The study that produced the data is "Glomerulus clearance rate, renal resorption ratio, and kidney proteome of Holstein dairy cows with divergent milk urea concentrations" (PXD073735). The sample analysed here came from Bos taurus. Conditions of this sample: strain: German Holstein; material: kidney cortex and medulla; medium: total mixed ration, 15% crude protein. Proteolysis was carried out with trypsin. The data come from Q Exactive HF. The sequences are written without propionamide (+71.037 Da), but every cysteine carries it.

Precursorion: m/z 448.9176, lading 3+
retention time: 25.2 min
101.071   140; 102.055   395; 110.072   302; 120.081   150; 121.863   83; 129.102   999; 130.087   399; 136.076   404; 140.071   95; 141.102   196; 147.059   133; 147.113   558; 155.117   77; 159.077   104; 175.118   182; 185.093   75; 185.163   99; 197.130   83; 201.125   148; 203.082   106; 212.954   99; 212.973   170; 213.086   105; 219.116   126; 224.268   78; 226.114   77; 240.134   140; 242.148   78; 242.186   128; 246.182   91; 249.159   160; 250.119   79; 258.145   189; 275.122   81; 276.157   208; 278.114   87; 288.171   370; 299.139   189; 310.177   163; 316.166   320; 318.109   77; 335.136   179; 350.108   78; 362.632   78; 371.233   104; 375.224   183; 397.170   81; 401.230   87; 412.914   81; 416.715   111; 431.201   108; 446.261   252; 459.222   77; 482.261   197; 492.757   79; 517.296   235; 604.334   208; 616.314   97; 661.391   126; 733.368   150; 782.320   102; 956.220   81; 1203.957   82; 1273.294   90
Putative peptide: LKELQESAAVEK (secure, 99%)
PTMs: none | Elemental formula: C58H101N15O21 | Theoretical neutral mass: 1343.7296 Da | Share of listed intensity explained: 40% | Bonds covered: 9 of 11 | Source protein: Monoacylglycerol lipase ABHD6 (ABHD6, Q1LZ86) | Location: 188-199 | Taxon: Bos taurus | Residues the ladder does not order: L1-K2, L4-Q5
Annotation:
129.102  y1-H2O+
147.113  y1+
130.087  y1-NH3+
102.055  Imm-E
446.261  y4+
517.296  y5+
276.157  y2+
604.334  y6+
258.145  y2-H2O+
375.224  y3+
733.368  y7+
101.071  Imm-Q
242.186  b2+
371.233  b3+
242.148  int. AAV